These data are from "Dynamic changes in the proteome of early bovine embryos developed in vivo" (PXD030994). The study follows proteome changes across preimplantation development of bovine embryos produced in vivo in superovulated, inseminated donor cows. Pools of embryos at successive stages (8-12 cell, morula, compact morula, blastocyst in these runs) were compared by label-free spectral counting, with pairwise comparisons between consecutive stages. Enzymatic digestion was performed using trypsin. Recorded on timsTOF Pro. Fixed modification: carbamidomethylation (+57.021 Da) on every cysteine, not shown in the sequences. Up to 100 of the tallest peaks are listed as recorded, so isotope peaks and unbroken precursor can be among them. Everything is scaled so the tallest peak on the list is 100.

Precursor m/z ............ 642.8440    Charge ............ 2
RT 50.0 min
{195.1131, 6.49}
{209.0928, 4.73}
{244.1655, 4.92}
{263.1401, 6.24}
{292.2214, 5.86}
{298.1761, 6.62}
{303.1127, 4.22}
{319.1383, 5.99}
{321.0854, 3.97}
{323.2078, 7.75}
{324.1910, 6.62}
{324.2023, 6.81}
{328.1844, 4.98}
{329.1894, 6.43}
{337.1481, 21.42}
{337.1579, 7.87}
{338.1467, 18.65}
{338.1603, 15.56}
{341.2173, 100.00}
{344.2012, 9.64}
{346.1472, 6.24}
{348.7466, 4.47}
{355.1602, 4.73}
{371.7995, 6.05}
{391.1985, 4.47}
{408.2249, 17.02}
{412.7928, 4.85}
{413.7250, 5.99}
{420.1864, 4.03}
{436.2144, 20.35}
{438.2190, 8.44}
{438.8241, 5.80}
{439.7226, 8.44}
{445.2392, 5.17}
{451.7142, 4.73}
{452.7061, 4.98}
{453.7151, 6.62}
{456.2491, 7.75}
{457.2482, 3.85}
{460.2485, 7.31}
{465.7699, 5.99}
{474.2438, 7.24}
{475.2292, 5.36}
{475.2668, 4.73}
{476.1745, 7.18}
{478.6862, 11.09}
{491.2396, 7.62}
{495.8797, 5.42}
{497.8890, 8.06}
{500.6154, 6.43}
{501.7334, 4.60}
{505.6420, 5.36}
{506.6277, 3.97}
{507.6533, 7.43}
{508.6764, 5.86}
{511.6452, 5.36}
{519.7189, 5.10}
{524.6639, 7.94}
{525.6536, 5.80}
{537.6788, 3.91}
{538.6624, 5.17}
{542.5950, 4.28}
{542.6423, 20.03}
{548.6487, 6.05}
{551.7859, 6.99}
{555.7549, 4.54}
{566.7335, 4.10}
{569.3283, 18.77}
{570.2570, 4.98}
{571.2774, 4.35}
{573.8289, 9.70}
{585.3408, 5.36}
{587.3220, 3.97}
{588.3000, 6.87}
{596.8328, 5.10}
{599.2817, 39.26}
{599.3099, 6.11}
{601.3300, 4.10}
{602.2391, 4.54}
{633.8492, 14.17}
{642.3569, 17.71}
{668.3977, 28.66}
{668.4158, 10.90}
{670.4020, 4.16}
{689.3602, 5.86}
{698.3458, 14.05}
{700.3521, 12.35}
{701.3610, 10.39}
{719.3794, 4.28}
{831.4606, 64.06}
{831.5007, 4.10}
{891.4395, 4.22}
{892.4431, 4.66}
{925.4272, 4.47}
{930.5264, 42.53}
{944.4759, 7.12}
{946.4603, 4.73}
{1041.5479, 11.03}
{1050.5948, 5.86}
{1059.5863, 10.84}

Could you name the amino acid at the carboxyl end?
The residue is lysine (K).

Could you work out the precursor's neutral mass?
Applying (m/z − 1.00728) × 2 yields 1283.673 Da.

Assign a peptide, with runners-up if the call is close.
EPQVYVLDPPK (confident)

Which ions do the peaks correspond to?
244.1655 -> y2, 341.2173 -> y3, 456.2491 -> y4, 569.3283 -> y5, 668.3977 -> y6, 831.4606 -> y7, 930.5264 -> y8, 465.7699 -> y8++, 355.1602 -> b3, 944.4759 -> b8, 323.2078 -> y3-H2O, 324.1910 -> y3-NH3, 1041.5479 -> y9-NH3, 209.0928 -> b2-H2O, 337.1481 -> b3-H2O, 436.2144 -> b4-H2O, 599.2817 -> b5-H2O, 698.3458 -> b6-H2O, 633.8492 -> precursor-H2O++, 195.1131 -> int. PP, 263.1401 -> int. VY, 328.1844 -> int. VLD, 391.1985 -> int. QVY, 587.3220 -> int. PQVYV, 457.2482 -> y4 isotope

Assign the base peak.
m/z 341.2173 is y3: the last 3 residues (PPK), charge 1+.

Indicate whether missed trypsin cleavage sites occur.
Missed cleavages: none.

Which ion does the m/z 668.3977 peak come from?
The ion observed at m/z 668.3977 is y6. It represents the last 6 residues (VLDPPK), charge 1+.